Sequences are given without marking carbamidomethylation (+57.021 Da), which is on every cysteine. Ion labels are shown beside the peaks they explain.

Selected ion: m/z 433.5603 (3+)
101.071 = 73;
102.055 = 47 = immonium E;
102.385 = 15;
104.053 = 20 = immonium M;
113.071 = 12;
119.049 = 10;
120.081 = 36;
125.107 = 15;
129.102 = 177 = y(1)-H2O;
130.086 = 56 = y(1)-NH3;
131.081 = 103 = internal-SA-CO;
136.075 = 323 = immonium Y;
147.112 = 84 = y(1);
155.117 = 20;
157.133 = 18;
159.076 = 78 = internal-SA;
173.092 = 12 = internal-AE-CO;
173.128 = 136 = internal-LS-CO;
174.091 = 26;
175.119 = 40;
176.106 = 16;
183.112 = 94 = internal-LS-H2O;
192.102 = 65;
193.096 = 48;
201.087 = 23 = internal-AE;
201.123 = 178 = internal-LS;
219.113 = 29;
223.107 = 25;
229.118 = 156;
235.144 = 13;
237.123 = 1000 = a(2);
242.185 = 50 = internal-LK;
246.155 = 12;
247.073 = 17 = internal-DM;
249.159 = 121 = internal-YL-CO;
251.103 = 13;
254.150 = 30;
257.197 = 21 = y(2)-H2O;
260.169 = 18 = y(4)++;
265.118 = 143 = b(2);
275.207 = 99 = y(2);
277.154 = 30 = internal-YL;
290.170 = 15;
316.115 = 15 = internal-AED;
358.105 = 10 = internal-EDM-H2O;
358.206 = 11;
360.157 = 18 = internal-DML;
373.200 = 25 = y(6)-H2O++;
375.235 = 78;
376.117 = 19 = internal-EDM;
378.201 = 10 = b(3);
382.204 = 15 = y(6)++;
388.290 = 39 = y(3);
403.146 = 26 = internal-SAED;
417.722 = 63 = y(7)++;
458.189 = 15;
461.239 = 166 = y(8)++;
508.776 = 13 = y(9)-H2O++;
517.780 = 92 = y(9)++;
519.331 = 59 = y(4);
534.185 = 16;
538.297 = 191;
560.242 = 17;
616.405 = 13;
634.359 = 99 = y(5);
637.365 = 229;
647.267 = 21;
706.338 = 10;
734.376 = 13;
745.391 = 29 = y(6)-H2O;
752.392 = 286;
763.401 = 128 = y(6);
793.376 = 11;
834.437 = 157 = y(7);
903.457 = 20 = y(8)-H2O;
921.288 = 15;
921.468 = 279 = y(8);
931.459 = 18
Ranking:
1. TYLSAEDMLKK [99%]
Elemental formula: C57H95N13O19S; Bonds covered: 9 of 10; Protein: NmrA-like domain-containing protein (AXG93_1487s1260, A0A176WN54); Taxon: Marchantia polymorpha; Residues whose order the peaks leave open: T1-Y2

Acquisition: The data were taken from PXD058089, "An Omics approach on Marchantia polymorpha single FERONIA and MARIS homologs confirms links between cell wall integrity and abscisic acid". Sample: Marchantia polymorpha. Experimental condition: run type: fraction series; material: thallus with rhizoids; pooled conditions: Tak-1, Tak-2, Mpfer-1, Mpmri-1; extract: strong cation exchange fractionation; fraction: SCX fraction 7. The sample was digested using trypsin. How were the spectra acquired? On Q Exactive Plus, using HCD.